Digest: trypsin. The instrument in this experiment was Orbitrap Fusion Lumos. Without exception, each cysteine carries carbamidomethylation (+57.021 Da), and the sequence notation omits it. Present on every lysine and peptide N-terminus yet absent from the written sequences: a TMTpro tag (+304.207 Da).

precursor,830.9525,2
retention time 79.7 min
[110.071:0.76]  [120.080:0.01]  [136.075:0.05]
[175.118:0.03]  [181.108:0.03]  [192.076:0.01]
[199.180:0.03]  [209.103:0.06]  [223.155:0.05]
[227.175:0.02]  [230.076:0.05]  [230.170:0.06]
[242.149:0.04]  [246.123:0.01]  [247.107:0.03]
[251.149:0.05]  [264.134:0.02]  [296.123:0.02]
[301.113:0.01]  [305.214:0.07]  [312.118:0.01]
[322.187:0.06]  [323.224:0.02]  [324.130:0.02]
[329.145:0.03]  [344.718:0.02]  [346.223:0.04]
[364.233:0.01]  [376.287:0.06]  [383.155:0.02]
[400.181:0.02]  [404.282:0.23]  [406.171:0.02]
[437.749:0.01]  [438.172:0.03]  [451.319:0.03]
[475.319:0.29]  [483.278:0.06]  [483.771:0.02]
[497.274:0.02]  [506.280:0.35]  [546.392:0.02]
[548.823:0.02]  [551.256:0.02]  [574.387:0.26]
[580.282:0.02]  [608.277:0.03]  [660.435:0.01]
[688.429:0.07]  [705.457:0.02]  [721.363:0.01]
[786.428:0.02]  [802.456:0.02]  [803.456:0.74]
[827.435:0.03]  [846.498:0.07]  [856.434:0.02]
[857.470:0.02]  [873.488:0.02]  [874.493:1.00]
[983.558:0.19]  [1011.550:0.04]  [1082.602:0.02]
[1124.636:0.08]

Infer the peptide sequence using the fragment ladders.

Taking the precursor at m/z 830.9525 with its charge of 2+, we get a neutral mass of 1659.890 Da.

b ladder from the N-terminus, baseline proton = 1.007:
b1 404.282: +403.275 = V with the terminal +304.21
b2 475.319: +71.037 = A
b3 574.387: +99.068 = V
b4 688.429: +114.042 = N
b5 803.456: +115.027 = D
b6 874.493: +71.037 = A
b7 1011.550: +137.057 = H
b8 1124.636: +113.086 = L/I
Spacing between the final b ion and MH+ minus water: 518.25 = unidentified residues

Putting the steps together: VAVNDAHL(518.25 Da). This is not a full sequence. Each L may be isoleucine.

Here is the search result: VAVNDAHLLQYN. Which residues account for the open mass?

518.25: LQYN, 518.249 by calculation
Its calculated mass is 1659.891 Da, and the precursor gives 1659.890.

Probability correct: 99%
Peak annotations: y2 = 296.123, b1 = 404.282, b2 = 475.319, b3 = 574.387, b4 = 688.429, b5 = 803.456, b6 = 874.493, b7 = 1011.550, b7 2+ = 506.280, b8 = 1124.636, y3-H2O = 406.171, b5-NH3 = 786.428, b6-NH3 = 857.470, b7-H2O 2+ = 497.274, a1 = 376.287, a3 = 546.392, a4 = 660.435, a6 = 846.498, a7 = 983.558, int(AH-CO) = 181.108, int(LL-CO) = 199.180, int(AH) = 209.103, int(HL-CO) = 223.155, int(LL) = 227.175, int(ND) = 230.076, int(LQ) = 242.149, int(HL) = 251.149, int(NDA) = 301.113, int(AHL) = 322.187, int(DAH) = 324.130, int(VND) = 329.145, int(HLL) = 364.233, int(AVND) = 400.181, int(NDAH) = 438.172, Imm-H = 110.071, Imm-Y = 136.075, whole tag = 305.214